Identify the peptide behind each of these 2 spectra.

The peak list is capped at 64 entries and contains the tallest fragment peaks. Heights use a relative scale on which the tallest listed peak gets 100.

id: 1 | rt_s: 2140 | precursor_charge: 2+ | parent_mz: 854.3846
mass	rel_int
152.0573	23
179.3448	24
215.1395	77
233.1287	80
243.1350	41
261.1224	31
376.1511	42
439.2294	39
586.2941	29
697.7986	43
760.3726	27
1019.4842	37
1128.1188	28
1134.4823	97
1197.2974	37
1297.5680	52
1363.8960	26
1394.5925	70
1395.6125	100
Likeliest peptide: ELAPYDENW(+3.99)FYTR - 85% or something unlisted - 15%
Error: -1.8 ppm | Matched intensity: 66% | Cleavages seen: 6 of 12 | Measured neutral mass: 1706.755 Da
Labelled peaks: a2 = 215.14 | int. PY-CO = 233.13 | b2 = 243.14 | int. PY = 261.12 | int. PYD = 376.15 | y3 = 439.23 | y4 = 586.29 | y10++ = 697.80 | y8 = 1134.48 | y9 = 1297.57 | y10 = 1394.59

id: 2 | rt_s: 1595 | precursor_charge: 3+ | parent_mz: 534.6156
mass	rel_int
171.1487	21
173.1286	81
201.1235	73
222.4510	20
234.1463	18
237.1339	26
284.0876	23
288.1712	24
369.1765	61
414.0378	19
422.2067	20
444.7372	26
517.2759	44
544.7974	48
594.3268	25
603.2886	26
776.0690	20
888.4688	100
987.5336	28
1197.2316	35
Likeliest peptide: EGDIVTVGQCRPLSK - 90%
Error: +0.4 ppm | Matched intensity: 36% | Cleavages seen: 5 of 14 | Measured neutral mass: 1600.825 Da
Labelled peaks: y2 = 234.15 | b3-H2O = 284.09 | y8++ = 444.74 | y10++ = 544.80 | y11++ = 594.33 | y8 = 888.47 | y9 = 987.53

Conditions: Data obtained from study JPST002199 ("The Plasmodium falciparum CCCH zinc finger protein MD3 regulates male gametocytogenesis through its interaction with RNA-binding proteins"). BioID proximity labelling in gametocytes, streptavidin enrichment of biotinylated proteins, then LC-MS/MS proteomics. Conditions of this sample: organism: Plasmodium falciparum. Digest: trypsin. Frag. method: HCD.